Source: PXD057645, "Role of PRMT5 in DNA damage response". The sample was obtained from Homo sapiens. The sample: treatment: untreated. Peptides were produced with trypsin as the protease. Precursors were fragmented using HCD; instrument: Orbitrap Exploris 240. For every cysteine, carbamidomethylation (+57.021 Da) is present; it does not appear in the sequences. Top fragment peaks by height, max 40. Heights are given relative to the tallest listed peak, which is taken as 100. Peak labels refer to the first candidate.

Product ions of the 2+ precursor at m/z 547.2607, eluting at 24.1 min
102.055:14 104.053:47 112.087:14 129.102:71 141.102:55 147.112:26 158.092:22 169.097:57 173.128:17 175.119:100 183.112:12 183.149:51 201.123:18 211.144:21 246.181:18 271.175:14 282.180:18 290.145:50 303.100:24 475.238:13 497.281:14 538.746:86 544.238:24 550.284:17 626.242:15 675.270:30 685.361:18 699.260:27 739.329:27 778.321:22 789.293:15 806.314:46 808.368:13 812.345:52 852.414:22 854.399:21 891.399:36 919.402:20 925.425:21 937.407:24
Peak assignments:
175.119,y1
550.284,y4
808.368,y6
937.407,y7
544.238,b4
675.270,b5
806.314,b6
919.402,b7
158.092,y1-NH3
271.175,y2-NH3
789.293,b6-NH3
778.321,a6
891.399,a7
538.746,prec-NH3++
102.055,imm(E)
104.053,imm(M)
112.087,imm(R-NH3)
ID: REEEMMIR
Confidence in the match: 0.99
PTMs: none
Formula: C43H76N14O15S2
Precursor error: +1.1 ppm
Explained intensity: 45%
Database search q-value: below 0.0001
From protein: Splicing factor, proline- and glutamine-rich (SFPQ, P23246)
Measured neutral mass: 1092.507 Da
Residues whose order the peaks leave open: none